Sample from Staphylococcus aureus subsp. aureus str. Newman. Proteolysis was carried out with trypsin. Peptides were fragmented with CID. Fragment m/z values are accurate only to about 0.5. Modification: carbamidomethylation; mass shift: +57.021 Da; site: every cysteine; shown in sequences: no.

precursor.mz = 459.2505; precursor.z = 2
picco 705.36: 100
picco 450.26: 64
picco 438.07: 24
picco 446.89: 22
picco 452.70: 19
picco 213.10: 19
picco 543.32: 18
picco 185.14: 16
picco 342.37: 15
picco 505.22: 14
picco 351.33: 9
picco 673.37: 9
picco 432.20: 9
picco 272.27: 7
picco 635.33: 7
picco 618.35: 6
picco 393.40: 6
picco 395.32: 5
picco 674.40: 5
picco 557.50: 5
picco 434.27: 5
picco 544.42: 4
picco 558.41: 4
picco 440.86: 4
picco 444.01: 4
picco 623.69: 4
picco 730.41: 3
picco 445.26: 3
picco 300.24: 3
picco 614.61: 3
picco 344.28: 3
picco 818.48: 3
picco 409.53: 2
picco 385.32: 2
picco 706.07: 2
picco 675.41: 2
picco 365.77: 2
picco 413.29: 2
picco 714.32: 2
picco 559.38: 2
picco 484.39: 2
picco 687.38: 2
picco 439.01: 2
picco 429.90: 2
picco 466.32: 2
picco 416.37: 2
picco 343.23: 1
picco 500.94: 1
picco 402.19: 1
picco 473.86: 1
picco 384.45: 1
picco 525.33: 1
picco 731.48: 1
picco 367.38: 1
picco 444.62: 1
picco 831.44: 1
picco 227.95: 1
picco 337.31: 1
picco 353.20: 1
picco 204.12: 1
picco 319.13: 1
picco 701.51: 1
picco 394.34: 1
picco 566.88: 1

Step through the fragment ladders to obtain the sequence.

From precursor m/z 459.2505 and charge 2+, the neutral mass comes to 916.486 Da.

With water plus a proton (19.018) as the starting point, the y ladder from the C-terminus reads:
y? 434.27: +415.25 = an open gap
y? 505.22: +70.95 = A
y? 618.35: +113.13 = L/I
y? 705.36: +87.01 = S
y? 818.48: +113.12 = L/I
Gap from the last y ion to MH+: 99.01 = V

Take a proton (1.007) as the start and read the b series from the N-terminus:
b2 213.10: +212.09 = perhaps D + P, or L/I + V (order unknown)
b3 300.24: +87.14 = S
b4 413.29: +113.05 = L/I
b? 714.32: +301.03 = perhaps D + W (order unknown)
From the last b ion up to MH+ less water: 185.16 = perhaps A + N, or G + K/Q (order unknown)

Joining the ladders at b 714.32 and y 434.27: 230.09 = perhaps D + D, or E + T, or M + V (order unknown)

Combined: VLSLA<230.09><185.16>. These steps give only the mass of each gap. I and L are not distinguished.

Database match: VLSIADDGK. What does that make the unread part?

230.09 Da is DD, whose residues add up to 230.054.
185.16 Da is GK, whose residues add up to 185.116.
Whole peptide: calculated 916.487 Da, measured 916.486.

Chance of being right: 0.99
Peak labels:
mz,ion
705.36,y7
450.26,parent-H2O++
213.10,b2
185.14,a2
505.22,y5
272.27,a3
618.35,y6
395.32,b4-H2O
434.27,y4
300.24,b3
818.48,y8
385.32,a4
413.29,b4
714.32,b7